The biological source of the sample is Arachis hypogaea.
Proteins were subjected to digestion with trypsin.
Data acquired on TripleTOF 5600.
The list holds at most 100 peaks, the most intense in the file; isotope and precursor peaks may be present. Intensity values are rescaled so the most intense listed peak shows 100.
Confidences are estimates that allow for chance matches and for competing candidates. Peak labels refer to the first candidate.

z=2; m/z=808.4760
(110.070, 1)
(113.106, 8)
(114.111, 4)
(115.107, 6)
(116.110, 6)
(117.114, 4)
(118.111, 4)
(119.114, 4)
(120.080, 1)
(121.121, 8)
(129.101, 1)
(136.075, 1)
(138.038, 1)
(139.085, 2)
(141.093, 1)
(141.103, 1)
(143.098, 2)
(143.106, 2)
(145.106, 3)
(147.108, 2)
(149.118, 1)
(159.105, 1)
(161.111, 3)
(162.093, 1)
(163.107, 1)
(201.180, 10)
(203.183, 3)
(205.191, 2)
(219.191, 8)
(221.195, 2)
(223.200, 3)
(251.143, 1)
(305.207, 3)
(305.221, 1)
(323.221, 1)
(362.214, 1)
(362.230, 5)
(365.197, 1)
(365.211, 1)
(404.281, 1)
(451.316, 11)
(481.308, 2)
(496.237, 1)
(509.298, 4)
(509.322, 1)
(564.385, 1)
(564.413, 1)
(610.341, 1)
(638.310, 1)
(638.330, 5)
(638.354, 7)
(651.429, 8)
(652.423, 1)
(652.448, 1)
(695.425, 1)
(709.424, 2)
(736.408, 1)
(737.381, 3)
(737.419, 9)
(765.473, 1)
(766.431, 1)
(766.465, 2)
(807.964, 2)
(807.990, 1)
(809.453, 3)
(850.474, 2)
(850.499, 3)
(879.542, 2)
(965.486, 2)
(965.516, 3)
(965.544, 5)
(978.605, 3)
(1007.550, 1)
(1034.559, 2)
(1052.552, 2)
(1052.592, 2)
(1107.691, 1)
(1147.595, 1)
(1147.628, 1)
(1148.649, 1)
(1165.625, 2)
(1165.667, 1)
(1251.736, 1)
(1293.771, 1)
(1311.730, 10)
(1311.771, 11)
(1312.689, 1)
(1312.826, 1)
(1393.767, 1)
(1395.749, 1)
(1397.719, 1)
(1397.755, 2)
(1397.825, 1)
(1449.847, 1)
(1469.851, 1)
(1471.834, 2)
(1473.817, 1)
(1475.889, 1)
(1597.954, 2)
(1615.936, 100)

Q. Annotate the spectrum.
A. 113.11 reporter ion; 114.11 reporter ion; 115.11 reporter ion; 116.11 reporter ion; 117.11 reporter ion; 118.11 reporter ion; 119.11 reporter ion; 121.12 reporter ion; 362.23 b1; 451.32 y1; 481.31 a2; 509.30 b2; 564.41 y2; 610.34 a3; 638.35 b3; 651.43 y3; 737.42 b4; 766.47 y4; 850.50 b5; 879.54 y5; 965.52 b6; 978.61 y6; 1034.56 b7-H2O; 1052.55 b7; 1147.63 b8-H2O; 1165.63 b8; 1615.94 p

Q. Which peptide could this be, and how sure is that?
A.
#1 [iTRAQ8plex]-GFEVIDSIK[iTRAQ8plex], probability 99%

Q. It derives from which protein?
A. Peroxidase (DS421_19g669210, A0A6B9VGJ1), residues 103 to 111; the same sequence is also encoded elsewhere (other genes: 5).

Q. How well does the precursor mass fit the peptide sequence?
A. Calculated m/z 808.4794 implies an error of -4.2 ppm.